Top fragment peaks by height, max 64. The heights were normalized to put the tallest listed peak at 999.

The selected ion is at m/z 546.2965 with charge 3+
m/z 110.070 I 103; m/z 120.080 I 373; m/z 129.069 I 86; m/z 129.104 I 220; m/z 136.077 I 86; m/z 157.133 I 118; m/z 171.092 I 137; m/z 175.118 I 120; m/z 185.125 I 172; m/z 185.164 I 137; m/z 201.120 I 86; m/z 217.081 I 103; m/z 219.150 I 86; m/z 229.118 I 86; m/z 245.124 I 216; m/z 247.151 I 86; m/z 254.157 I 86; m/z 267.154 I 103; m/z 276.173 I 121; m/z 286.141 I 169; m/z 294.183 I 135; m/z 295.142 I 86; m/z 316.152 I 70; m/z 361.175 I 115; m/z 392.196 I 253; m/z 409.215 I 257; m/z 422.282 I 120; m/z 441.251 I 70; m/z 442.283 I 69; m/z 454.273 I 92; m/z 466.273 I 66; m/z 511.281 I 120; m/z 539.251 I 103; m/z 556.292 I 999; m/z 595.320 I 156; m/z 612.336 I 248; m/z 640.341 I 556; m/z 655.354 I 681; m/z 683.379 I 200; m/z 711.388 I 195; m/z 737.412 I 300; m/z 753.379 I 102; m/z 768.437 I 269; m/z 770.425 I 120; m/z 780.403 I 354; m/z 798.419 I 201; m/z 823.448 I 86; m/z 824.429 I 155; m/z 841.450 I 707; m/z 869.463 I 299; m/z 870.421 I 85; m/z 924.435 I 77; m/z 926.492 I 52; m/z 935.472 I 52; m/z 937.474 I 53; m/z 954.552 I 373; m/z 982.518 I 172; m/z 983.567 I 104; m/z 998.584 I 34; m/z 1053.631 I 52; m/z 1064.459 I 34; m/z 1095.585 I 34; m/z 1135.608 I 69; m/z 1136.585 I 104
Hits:
#1 RPLSGEASALVFFSR - 0.99
Calculated mass: 1635.8733 Da
Precursor error: -3.4 ppm
Intensity explained: 58%
Backbone bonds with an ion: 10 of 14
Organism: Oryctolagus cuniculus
Fragment assignments:
120.080 → Imm-F
175.118 → y1
201.120 → internal LS
245.124 → y2-NH3
247.151 → b5-H2O^2
254.157 → b2
295.142 → internal FF
392.196 → y3-NH3
409.215 → y3
454.273 → b4
539.251 → y4-NH3
556.292 → y4
640.341 → b6
655.354 → y5
683.379 → a7
711.388 → b7
768.437 → y6
780.403 → b8-H2O
798.419 → b8
841.450 → a9
869.463 → b9
926.492 → y8
982.518 → b10

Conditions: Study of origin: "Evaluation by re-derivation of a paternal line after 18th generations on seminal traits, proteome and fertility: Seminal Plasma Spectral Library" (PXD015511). Derived from Oryctolagus cuniculus. The study asks whether 18 generations of selection for daily weight gain in a paternal rabbit line changed semen traits, the seminal plasma and sperm proteome, and fertility, by comparing two groups re-derived from vitrified embryos. These runs form a spectral library: a pool of seminal plasma from both groups, split into gel slices and run in data-dependent mode to support later SWATH quantification. For digestion, trypsin was used. Measured on TripleTOF 5600.